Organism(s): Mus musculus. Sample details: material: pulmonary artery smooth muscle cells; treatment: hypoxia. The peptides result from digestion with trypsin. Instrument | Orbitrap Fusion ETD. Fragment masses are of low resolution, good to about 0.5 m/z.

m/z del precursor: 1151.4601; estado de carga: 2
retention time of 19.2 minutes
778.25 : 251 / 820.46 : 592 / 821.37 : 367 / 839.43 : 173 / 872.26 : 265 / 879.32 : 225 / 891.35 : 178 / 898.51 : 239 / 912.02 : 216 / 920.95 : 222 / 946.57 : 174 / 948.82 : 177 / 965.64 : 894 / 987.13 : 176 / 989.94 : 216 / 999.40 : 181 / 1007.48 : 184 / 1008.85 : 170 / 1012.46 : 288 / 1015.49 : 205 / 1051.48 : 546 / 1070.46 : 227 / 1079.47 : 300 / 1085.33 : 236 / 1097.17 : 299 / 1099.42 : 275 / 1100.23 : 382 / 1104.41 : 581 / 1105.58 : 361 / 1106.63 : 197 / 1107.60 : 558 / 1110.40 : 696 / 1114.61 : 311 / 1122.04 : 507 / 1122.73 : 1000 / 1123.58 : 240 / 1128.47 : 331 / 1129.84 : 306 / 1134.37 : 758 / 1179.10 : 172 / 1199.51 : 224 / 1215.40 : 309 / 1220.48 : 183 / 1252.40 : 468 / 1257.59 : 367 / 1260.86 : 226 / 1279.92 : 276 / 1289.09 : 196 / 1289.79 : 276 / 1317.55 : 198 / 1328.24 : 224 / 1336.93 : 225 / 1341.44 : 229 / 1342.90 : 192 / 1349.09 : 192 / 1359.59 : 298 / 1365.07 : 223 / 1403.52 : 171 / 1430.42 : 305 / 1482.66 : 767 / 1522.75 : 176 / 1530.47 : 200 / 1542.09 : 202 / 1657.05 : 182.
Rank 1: GEGEPC[+57.0215]GGGAAGGGHC[+57.0215]APGMEC[+57.0215]VK, 90%
Mods: carbamidomethylation on C6, carbamidomethylation on C16 and carbamidomethylation on C22
Formula: C89H140N30O34S4
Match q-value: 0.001
Protein match: Insulin-like growth factor-binding protein 7 (Igfbp7, Q3UFA6)
Position in protein: 66-89
Organism: Mus musculus
Neutral mass: 2300.906 Da
Residues the ladder does not order: G1-E4, P5-A10, P18-K24
Ion assignments: {"820.46": "y7", "821.37": "y7+i", "872.26": "b10", "891.35": "y8", "965.64": "y20(2+)", "1051.48": "y9", "1114.61": "b14", "1359.59": "y13", "1482.66": "b17"}